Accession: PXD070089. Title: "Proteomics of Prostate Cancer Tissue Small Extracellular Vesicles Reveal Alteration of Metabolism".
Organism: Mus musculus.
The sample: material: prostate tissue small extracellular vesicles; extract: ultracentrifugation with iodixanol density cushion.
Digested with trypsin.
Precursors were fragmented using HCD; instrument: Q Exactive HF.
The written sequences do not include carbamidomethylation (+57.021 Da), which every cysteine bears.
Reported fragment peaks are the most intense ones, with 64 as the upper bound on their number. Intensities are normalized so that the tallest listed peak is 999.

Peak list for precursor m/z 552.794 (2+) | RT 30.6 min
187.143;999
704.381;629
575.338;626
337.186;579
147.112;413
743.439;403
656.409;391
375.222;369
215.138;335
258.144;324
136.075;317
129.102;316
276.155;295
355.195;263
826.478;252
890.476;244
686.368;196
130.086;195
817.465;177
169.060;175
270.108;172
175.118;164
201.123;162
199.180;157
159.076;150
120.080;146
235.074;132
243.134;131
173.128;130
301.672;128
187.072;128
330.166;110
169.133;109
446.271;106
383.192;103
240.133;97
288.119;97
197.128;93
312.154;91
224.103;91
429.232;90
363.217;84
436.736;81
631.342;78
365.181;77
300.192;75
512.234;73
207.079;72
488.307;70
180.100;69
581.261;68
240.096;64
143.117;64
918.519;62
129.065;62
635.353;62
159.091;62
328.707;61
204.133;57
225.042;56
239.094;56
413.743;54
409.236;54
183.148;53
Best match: EGTLESIVEK (99%)
Modified residues: none | Molecular formula: C47H81N11O19 | Matched intensity: 43% | Bond coverage: 8 of 9 | Protein match: Resistin-like gamma (Retnlg, Q8K426) | Position in protein: 30-39 | Taxon: Mus musculus | Neutral mass: 1103.573 Da | Specificity: one end was not made by the enzyme | Order taken from the database: E1-G2
Peaks accounted for: 147.11 is y1+, 276.16 is y2+, 375.22 is y3+, 488.31 is y4+, 575.34 is y5+, 704.38 is y6+, 817.47 is y7+, 409.24 is y7++, 918.52 is y8+, 187.07 is b2+, 288.12 is b3+, 129.10 is y1-H2O+, 130.09 is y1-NH3+, 258.14 is y2-H2O+, 686.37 is y6-H2O+, 169.06 is b2-H2O+, 270.11 is b3-H2O+, 383.19 is b4-H2O+, 512.23 is b5-H2O+, 159.08 is a2+, 300.19 is int. SIV, 312.15 is int. LES-H2O, 330.17 is int. LES, 429.23 is int. ESIV